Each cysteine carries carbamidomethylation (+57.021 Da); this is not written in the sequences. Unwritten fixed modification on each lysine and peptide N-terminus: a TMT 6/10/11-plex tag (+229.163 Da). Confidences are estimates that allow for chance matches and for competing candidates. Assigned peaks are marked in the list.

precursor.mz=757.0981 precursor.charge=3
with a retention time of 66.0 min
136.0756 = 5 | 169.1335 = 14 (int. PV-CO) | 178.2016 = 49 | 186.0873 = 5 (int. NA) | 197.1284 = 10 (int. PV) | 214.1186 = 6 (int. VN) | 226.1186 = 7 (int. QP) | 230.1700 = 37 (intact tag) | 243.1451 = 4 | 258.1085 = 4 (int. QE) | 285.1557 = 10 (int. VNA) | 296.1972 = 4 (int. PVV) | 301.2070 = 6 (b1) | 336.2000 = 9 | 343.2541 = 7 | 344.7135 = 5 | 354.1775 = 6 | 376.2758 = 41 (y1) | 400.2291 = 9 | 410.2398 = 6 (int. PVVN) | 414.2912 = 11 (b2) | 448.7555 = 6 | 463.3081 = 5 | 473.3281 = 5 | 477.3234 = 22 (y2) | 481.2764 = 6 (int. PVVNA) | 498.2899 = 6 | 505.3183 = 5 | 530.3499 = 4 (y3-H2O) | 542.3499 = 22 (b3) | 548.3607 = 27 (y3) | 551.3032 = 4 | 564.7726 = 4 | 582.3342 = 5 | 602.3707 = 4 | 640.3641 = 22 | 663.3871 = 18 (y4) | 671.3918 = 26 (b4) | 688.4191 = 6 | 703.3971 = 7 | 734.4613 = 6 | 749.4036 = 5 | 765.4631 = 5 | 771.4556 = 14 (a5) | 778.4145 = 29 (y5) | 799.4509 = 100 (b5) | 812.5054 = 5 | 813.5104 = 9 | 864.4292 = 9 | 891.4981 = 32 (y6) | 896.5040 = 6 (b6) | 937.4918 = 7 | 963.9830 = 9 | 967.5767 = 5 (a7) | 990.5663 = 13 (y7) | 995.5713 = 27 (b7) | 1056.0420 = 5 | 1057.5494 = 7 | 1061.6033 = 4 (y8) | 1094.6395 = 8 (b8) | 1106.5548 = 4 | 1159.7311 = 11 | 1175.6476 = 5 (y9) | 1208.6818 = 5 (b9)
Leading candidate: ALQEQPVVNAVIDDATK
ID confidence: 99%
Calculated mass: 2268.2731 Da | Error: -0.3 ppm | Share of listed intensity explained: 68% | Bond coverage: 16 of 16 | Protein match: Dihydrolipoyllysine-residue succinyltransferase component of 2-oxoglutarate dehydrogenase complex, mitochondrial (Dlst, Q9D2G2) | Organism: Mus musculus | Precursor neutral mass: 2268.272 Da | Order not shown by the fragments: none

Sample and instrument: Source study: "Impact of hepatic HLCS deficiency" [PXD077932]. Source species: Mus musculus. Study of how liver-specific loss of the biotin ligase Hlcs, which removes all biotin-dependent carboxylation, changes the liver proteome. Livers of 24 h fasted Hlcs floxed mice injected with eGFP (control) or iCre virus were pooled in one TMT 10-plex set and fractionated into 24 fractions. Digest: trypsin. Instrument: Orbitrap Fusion Lumos (fragmentation by HCD).